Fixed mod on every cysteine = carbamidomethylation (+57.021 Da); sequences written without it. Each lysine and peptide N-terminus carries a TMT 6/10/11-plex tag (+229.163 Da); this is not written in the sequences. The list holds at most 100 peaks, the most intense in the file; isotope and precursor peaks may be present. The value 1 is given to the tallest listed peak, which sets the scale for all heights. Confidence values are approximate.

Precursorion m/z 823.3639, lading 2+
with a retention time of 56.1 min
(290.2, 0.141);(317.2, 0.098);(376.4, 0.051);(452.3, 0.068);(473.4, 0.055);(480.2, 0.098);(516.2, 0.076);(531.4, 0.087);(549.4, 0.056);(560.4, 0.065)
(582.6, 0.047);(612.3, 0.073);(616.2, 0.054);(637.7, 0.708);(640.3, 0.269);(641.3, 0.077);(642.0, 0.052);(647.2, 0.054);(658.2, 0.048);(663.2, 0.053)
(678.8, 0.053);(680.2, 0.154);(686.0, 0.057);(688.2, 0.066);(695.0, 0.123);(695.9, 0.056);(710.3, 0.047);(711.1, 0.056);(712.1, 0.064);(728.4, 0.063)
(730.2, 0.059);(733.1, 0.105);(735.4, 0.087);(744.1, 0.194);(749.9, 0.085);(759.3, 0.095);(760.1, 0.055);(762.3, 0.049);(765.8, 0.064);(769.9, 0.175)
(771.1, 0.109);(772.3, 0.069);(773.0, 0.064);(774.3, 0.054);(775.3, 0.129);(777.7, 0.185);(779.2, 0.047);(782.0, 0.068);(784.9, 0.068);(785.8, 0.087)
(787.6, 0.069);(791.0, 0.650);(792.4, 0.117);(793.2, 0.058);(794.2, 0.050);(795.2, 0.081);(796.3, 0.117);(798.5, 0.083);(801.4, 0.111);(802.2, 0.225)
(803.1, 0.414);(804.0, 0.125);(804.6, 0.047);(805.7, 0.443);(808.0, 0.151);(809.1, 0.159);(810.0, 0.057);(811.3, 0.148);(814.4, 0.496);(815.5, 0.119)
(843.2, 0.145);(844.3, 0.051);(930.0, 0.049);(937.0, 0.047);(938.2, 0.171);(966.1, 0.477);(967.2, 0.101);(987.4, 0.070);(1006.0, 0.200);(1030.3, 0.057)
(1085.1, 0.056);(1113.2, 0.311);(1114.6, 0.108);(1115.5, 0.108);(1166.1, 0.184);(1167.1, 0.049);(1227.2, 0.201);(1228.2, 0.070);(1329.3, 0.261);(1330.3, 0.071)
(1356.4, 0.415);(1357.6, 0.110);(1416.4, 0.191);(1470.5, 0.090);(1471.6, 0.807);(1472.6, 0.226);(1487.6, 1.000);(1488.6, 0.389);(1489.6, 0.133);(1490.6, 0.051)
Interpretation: SYCYYFNEDR, secure
PTMs: only the fixed ones
Chemical formula: C71[13C]4H101N16[15N]O23S
Calculated monoisotopic mass: 1644.7081 Da
Share of listed intensity explained: 39%
Cleavages seen: 9 of 9
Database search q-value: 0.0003
Protein match: Lithostathine-1-alpha (REG1A, P05451)
Position in protein: 45-54
Fragment ions: 290.2 (y2); 480.2 (b2); 640.3 (b3); 641.3 (b3 iso1); 663.2 (y5-NH3); 680.2 (y5); 803.1 (b4); 804.0 (b4 iso1); 814.4 (prec-H2O++); 843.2 (y6); 844.3 (y6 iso1); 938.2 (a5); 966.1 (b5); 967.2 (b5 iso1); 1006.0 (y7); 1113.2 (b6); 1166.1 (y8); 1167.1 (y8 iso1); 1227.2 (b7); 1228.2 (b7 iso1); 1329.3 (y9); 1330.3 (y9 iso1); 1356.4 (b8); 1357.6 (b8 iso1); 1471.6 (b9); 1472.6 (b9 iso1)

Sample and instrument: The sample comes from Homo sapiens. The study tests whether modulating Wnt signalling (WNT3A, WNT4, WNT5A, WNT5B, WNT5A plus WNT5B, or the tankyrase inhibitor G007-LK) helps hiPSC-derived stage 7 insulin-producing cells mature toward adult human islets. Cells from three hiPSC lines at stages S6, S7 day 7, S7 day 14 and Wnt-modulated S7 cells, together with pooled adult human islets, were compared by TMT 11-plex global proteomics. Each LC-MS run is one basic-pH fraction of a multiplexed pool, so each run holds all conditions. The sample: run type: fraction series; material: hiPSC-derived pancreatic endocrine cells and adult pancreatic islets (mixed in TMT pool); extract: basic pH reversed-phase peptide fraction. Enzymatic digestion was performed using trypsin. The instrument was Orbitrap Fusion, and the fragmentation method was CID. Fragment m/z values are accurate only to about 0.5.